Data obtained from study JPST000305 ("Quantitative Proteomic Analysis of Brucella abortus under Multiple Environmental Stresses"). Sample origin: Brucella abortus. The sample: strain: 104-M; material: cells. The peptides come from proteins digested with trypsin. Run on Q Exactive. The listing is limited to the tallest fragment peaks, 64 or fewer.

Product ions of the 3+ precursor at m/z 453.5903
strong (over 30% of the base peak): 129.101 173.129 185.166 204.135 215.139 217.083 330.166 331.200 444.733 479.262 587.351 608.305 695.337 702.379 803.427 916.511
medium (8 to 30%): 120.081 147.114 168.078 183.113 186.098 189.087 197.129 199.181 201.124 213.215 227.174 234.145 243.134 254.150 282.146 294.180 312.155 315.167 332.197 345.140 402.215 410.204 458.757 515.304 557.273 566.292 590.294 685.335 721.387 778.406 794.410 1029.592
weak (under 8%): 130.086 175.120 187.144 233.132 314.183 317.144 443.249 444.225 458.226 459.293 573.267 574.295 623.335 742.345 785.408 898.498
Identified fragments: 147.114 [y_1] | 234.145 [y_2] | 331.200 [y_3] | 459.293 [y_4] | 587.351 [y_6] | 294.180 [y_6^2] | 702.379 [y_7] | 803.427 [y_8] | 402.215 [y_8^2] | 916.511 [y_9] | 458.757 [y_9^2] | 1029.592 [y_10] | 515.304 [y_10^2] | 623.335 [y_12^2] | 201.124 [b_2] | 330.166 [b_3] | 443.249 [b_4] | 129.101 [y_1-H2O] | 130.086 [y_1-NH3] | 785.408 [y_8-H2O] | 898.498 [y_9-H2O] | 183.113 [b_2-H2O] | 312.155 [b_3-H2O] | 173.129 [a_2] | 345.140 [internal-TDGA]
Best match: ISEILTDGAKPSK, high
Chemical formula: C59H103N15O21
Calculated monoisotopic mass: 1357.7453 Da
Share of listed intensity explained: 42%
Backbone bonds with an ion: 11 of 12
Protein match: Large ribosomal subunit protein bL21 (rplU, Q8VW57)
Order taken from the database: G8-A9